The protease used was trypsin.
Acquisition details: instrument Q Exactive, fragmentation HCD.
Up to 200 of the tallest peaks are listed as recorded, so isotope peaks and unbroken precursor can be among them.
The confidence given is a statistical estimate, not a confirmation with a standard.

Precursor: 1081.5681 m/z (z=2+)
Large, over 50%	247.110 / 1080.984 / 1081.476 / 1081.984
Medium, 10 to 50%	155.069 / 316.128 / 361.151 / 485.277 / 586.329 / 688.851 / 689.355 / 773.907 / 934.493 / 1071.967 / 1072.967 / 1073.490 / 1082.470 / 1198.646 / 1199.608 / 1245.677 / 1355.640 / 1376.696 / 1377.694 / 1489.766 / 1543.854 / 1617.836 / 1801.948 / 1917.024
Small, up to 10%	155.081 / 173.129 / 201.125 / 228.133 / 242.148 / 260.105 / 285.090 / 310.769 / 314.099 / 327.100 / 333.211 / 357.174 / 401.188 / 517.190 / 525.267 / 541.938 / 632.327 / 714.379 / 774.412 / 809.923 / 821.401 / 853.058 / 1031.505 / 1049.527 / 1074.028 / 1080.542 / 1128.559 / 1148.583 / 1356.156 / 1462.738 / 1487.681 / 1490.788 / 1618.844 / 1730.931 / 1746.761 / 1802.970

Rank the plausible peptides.
1) SGLDPHTLLDVLDLGAIANPM - 90%

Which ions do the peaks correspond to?
y2 = 247.110, y3 = 361.151, b8 = 821.401, b9 = 934.493, b10 = 1049.527, b10++ = 525.267, b11 = 1148.583, b13 = 1376.696, b13++ = 688.851, b14 = 1489.766, b15++ = 773.907, b16 = 1617.836, b17 = 1730.931, b18 = 1801.948, b10-H2O = 1031.505, LGA internal = 242.148, DLGA internal = 357.174, b13++ M+1 = 689.355, b15++ M+1 = 774.412, b13 M+1 = 1377.694, b16 M+1 = 1618.844

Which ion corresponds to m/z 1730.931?
It is b17 at m/z 1730.931: the first 17 residues (SGLDPHTLLDVLDLGAI), charge 1+.